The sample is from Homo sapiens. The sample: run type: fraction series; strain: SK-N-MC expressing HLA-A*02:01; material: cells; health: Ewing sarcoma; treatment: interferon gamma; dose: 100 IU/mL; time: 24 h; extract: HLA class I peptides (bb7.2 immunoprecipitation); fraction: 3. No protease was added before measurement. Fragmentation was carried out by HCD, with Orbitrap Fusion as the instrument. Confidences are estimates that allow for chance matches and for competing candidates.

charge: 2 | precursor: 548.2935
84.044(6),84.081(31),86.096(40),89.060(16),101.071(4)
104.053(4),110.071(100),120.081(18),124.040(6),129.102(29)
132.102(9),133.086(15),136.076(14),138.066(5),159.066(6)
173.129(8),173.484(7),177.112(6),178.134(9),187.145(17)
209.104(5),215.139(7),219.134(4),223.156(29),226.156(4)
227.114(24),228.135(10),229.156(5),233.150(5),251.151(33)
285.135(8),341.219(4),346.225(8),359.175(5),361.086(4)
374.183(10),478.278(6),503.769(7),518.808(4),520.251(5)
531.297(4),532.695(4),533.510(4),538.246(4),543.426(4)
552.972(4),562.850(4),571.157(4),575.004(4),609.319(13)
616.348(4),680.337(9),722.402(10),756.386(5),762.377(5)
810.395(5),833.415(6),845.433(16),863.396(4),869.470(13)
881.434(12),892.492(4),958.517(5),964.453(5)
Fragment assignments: y2 (227.114), y3 (374.183), y7 (845.433), y8 (958.517), b2 (251.151), b4 (478.278), b5 (609.319), b6 (722.402), b7 (869.470), b8 2+ (503.769), y2-H2O (209.104), b3-H2O (346.225), a2 (223.156), internal LN (228.135), internal FH (285.135), internal LLN (341.219), internal LNM (359.175), Imm-L/I (86.096), Imm-M (104.053), Imm-H (110.071), Imm-F (120.081)
Sequences that fit:
  HLLNMIFHA, 0.99
Chemical formula: C51H78N14O11S | Calculated mass: 1094.5695 Da | Matched intensity: 53% | Protein match: Protein O-mannosyl-transferase TMTC3 (TMTC3, Q6ZXV5) | Residues: 93-101 | Taxon: Homo sapiens | Measured neutral mass: 1094.572 Da | Residues whose order the peaks leave open: L3-N4